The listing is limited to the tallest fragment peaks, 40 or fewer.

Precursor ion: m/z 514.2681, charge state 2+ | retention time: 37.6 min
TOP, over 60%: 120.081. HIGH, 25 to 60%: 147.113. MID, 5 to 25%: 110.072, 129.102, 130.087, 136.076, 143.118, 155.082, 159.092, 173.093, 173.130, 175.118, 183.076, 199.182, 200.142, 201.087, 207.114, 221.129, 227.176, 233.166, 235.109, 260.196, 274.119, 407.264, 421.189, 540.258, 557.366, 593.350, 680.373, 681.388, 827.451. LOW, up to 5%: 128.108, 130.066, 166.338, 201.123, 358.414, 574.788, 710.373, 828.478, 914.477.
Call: EAFSWFLK
P(correct): 99%
Modified residues: none; Molecular formula: C52H70N10O12; Mass error: +4.1 ppm; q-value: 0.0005; Precursor neutral mass: 1026.522 Da
Labelled peaks: 120.08 immonium F; 147.11 y1+; 680.37 y5+; 129.10 y1-H2O+; 407.26 y3+; 260.20 y2+; 159.09 immonium W; 235.11 FS internal; 173.09 a2+; 130.09 y1-NH3+; 827.45 y6+; 593.35 y4+; 421.19 FSW internal; 183.08 b2-H2O+; 207.11 FS-CO internal; 201.09 b2+; 274.12 SW internal

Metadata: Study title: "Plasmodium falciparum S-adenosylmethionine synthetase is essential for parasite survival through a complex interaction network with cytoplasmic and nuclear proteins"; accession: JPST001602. Recorded for this sample: organism: Plasmodium falciparum; strain: NF54; extract: streptavidin pull-down of biotinylated proteins; method: nanoLC-MS/MS Orbitrap Exploris 480 DDA positive mode. Proteins were subjected to digestion with trypsin. The fragmentation method was HCD.